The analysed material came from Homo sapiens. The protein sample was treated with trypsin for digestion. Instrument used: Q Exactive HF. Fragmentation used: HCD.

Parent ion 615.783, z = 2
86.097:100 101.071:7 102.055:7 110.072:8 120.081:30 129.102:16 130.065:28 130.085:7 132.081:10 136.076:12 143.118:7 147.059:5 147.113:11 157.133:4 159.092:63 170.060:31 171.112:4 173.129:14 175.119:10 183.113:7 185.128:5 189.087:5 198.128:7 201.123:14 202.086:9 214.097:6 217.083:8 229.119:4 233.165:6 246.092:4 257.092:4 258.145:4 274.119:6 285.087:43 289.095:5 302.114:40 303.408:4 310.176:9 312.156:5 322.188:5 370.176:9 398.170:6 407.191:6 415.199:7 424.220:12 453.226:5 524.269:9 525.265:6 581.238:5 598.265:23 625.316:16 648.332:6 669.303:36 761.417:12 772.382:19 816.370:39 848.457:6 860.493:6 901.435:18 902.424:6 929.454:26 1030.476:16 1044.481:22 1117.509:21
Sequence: WDLFAC(+71.04)NYK
How sure: very high
PTMs: propionamide on C6 | Chemical formula: C58H79N13O15S | Calculated mass: 1229.5539 Da | Backbone bonds with an ion: 8 of 8 | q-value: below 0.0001 | Species: Homo sapiens
Explained peaks: Imm-L/I = 86.097, Imm-W = 159.092, b2 = 302.114, y6 = 816.370, y5 = 669.303, Imm-F = 120.081, y7 = 929.454, y4 = 598.265, y8 = 1044.481, y1-H2O = 129.102, internal DL-CO = 201.123, y3 = 424.220, Imm-Y = 136.076, y1 = 147.113, y2 = 310.176, b3 = 415.199, y1-NH3 = 130.085, y3-NH3 = 407.191, a2 = 274.119, internal C(+71.04)N = 289.095, y4-NH3 = 581.238, internal DL = 229.119, internal AC(+71.04) = 246.092